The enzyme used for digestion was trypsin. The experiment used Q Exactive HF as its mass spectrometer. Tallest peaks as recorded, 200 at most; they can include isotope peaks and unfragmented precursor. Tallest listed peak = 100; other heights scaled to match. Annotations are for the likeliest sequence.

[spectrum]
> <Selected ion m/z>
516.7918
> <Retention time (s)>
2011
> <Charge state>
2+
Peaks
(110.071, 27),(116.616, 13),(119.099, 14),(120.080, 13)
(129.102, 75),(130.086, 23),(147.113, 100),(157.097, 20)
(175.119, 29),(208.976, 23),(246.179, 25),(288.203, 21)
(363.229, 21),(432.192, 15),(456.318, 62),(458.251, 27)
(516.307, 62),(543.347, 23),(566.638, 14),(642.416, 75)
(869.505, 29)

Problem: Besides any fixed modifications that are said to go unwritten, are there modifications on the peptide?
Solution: Yes. The peptide carries the following: oxidation on M4.

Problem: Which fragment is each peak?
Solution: y1 (147.113), y2 (246.179), y4 (456.318), y5 (543.347), y6 (642.416), b2 (157.097), y1-NH3 (130.086), y9-CH4SO (869.505), y9-H2O++ (458.251), a2 (129.102)

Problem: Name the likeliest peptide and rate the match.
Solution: VGSM[Oxidation]VSPLVK
Estimated probability: 0.99
Runners-up: none

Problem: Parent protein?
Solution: Organic anion transporter 3 (SLC22A8, Q8TCC7), residues 455 to 464.

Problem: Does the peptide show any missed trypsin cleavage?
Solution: Missed cleavages: none.

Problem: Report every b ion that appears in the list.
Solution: b2.